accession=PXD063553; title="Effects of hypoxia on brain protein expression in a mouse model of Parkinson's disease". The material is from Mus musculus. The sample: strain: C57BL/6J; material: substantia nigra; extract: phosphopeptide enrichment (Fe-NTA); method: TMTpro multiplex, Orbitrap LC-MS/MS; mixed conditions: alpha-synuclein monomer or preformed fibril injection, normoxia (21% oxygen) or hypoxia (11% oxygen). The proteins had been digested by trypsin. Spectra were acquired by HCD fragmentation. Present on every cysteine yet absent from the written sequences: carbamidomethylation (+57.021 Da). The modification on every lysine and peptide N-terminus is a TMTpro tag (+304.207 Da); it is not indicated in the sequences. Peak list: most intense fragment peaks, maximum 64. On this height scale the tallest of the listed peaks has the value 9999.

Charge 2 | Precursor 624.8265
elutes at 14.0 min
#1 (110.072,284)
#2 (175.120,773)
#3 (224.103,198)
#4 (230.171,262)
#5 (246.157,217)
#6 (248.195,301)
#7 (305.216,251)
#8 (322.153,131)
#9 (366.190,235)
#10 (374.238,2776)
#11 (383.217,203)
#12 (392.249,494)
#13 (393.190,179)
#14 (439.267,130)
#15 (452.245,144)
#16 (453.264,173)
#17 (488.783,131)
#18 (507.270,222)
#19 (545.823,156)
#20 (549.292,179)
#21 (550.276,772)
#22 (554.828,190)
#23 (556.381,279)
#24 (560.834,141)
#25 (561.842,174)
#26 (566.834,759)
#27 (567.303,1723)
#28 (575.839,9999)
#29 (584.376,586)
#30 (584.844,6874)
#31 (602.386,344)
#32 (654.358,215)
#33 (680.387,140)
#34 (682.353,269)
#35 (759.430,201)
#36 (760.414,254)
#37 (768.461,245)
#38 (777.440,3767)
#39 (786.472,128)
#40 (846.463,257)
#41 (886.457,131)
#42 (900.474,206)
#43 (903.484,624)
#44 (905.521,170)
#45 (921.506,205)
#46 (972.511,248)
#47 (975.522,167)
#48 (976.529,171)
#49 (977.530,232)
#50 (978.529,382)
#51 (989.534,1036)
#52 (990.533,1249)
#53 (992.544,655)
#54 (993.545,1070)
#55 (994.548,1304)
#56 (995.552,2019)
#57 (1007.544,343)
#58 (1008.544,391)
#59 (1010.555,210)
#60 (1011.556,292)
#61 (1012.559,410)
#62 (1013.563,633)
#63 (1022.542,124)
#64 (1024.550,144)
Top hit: S(ph)PLPSHAR
Estimated confidence: firm
Other possibilities: none found
Molecular formula: C45[13C]7H87N14[15N]2O17P
Mass error: +2.9 ppm
Species: Mus musculus
Measured neutral mass: 1247.638 Da
Marked peaks: 575.84 [precursor-H3PO4++], 777.44 [y7+], 567.30 [y5+], 175.12 [y1+], 550.28 [y5-NH3+], 584.38 [b3-H3PO4+], 110.07 [immonium H], 682.35 [b3+], 760.41 [y7-NH3+], 305.22 [whole tag], 768.46 [b5-H3PO4+], 366.19 [y3-NH3+], 246.16 [y2+], 654.36 [a3+], 383.22 [y3+], 759.43 [y7-H2O+], 549.29 [y5-H2O+], 393.19 [PSHA internal], 453.26 [b6-H3PO4++], 905.52 [b6-H3PO4+], 680.39 [y6+], 488.78 [b7-H3PO4++], 322.15 [PSH internal]